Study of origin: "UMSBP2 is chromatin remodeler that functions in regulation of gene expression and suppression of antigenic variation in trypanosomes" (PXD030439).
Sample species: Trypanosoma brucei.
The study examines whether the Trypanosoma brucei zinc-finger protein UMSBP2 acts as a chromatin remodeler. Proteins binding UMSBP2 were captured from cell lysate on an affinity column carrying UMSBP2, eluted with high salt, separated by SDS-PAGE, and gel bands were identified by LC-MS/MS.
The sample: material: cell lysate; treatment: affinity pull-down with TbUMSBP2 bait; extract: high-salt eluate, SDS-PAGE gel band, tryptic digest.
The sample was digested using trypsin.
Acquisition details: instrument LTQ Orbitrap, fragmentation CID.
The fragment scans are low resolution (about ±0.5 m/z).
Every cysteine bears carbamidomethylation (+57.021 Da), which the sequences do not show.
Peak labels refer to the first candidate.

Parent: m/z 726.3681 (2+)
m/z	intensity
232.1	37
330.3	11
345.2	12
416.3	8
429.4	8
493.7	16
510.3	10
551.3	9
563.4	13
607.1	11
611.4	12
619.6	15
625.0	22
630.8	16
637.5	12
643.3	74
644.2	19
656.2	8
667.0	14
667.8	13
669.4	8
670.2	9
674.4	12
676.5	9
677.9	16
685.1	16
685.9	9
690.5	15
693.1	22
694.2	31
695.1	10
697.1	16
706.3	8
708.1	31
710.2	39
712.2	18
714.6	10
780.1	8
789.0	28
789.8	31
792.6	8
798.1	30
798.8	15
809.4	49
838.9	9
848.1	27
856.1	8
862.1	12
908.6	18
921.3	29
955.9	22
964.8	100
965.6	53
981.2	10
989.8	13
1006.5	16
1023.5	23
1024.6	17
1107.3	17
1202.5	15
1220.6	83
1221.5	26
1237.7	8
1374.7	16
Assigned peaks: 232.1 (y2 +GR); 345.2 (y3 +I); 416.3 (y4 +A); 563.4 (y5 +M(+15.99)); 710.2 (y6 +M(+15.99)); 809.4 (y7 +V); 908.6 (y8 +V); 1023.5 (y9 +D); 1237.7 (y11 +DV); 619.6 (y11(2+)); 330.3 (b3 +TLD); 643.3 (b6 +VDV); 1220.6 (b11); 1006.5 (y9-NH3); 1202.5 (b11-H2O); 644.2 (b6 M+1); 1024.6 (y9 M+1); 1221.5 (b11 M+1)
Call: TLDVDVVM(+15.99)M(+15.99)AIGR, confident
Modifications: oxidation on M8 and oxidation on M9; Formula: C60H106N16O21S2; Precursor error: +3.9 ppm; Explained intensity: 37%; Backbone bonds with an ion: 10 of 12